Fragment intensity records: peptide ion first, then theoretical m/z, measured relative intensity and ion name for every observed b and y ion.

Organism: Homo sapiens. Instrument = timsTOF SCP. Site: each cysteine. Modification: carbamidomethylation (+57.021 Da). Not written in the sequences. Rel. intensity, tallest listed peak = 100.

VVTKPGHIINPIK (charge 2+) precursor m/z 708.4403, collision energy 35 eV
300.192 60 <b3>
357.250 64 <y3>
428.287 43 <b4>
471.293 84 <y4>
525.340 100 <b5>
582.361 60 <b6>
584.377 83 <y5>
719.420 52 <b7>
834.520 59 <y7>
891.541 39 <y8>
945.588 38 <b9>
988.594 65 <y9>
1059.631 36 <b10>
1217.736 24 <y11>

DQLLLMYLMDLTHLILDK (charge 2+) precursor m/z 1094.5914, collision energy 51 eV
357.177 55 <b3>
470.261 100 <b4>
488.308 52 <y4>
583.345 83 <b5>
714.385 49 <b6>
738.451 73 <y6>
877.449 28 <b7>
1198.650 58 <y10>

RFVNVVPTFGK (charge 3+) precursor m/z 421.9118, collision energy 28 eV
304.177 43 <b2>
351.203 64 <y3>
403.245 37 <b3>
452.250 44 <y4>
517.288 34 <b4>
549.303 100 <y5>
616.357 61 <b5>
648.372 55 <y6>

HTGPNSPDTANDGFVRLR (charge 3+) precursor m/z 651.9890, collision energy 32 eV
288.203 58 <y2>
296.135 53 <b3>
374.235 91 <y6²⁺>
507.231 70 <b5>
574.812 71 <y10²⁺>
632.326 53 <y11²⁺>
680.852 49 <y12²⁺>
724.368 42 <y13²⁺>
747.462 24 <y6>
806.343 42 <b8>
829.916 30 <y15²⁺>
858.427 100 <y16²⁺>
862.489 44 <y7>
908.950 86 <y17²⁺>
978.428 55 <b10>

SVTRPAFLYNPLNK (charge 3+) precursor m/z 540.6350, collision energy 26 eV
261.156 30 <y2>
306.677 67 <b6²⁺>
374.240 41 <y3>
374.703 85 <y6²⁺>
380.211 99 <b7²⁺>
436.753 75 <b8²⁺>
444.257 54 <b4>
471.293 63 <y4>
504.779 44 <y8²⁺>
518.285 100 <b9²⁺>
575.306 36 <b10²⁺>
585.336 31 <y5>
588.824 34 <y10²⁺>
612.346 58 <b6>
666.875 52 <y11²⁺>
717.399 72 <y12²⁺>
748.399 79 <y6>
759.415 46 <b7>
861.483 19 <y7>
872.499 29 <b8>
1008.551 24 <y8>
1035.562 25 <b9>
1079.588 47 <y9>

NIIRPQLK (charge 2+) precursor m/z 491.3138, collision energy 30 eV
228.134 51 <b2>
260.197 55 <y2>
388.255 46 <y3>
485.308 96 <y4>
497.319 55 <b4>
594.372 34 <b5>
641.409 100 <y5>
722.431 68 <b6>
754.493 81 <y6>
835.515 50 <b7>
867.577 29 <y7>